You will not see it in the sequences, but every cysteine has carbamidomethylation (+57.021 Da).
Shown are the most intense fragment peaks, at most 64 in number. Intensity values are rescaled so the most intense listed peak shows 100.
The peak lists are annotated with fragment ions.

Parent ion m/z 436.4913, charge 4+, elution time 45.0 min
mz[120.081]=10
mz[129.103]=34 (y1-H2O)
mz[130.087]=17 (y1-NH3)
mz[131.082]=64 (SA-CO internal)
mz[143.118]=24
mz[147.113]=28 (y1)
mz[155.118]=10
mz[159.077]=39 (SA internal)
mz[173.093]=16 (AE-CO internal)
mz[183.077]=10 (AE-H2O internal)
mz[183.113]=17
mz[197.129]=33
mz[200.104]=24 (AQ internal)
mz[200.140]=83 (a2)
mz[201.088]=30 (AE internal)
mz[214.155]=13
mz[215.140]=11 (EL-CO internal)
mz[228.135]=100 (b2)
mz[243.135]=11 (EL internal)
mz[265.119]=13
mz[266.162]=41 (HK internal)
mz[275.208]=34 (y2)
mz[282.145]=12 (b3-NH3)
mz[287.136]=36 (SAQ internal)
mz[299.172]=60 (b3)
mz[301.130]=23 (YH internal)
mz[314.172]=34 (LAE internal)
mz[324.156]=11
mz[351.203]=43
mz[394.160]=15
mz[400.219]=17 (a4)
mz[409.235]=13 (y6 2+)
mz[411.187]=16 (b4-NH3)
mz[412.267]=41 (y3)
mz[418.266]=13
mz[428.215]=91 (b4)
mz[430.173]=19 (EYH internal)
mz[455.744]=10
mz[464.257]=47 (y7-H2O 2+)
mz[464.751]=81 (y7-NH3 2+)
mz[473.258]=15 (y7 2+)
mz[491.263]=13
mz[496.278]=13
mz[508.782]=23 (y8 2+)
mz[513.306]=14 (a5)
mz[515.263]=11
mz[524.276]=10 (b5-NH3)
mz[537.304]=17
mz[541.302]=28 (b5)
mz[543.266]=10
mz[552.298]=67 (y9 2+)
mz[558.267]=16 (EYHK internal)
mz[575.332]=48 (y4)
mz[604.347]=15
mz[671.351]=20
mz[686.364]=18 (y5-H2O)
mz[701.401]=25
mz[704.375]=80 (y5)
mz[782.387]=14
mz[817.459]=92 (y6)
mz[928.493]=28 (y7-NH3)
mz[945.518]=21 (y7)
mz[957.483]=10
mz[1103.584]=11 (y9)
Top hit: NLAELVSAQIEYHKK
How sure: 99%
Modified residues: none
Chemical formula: C78H127N21O24
Backbone bonds with an ion: 13 of 14
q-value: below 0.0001
Source protein: BAR domain-containing protein (FUG_LOCUS511941, A0A679NUG2)
Species: Gibberella zeae
Measured neutral mass: 1741.936 Da
Residues the ladder does not order: N1-L2

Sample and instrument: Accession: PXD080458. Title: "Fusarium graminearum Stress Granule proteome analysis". Species sampled: Fusarium graminearum. The sample: extract: stress granule-enriched fraction. Proteins were digested with trypsin. Acquisition instrument: Q Exactive.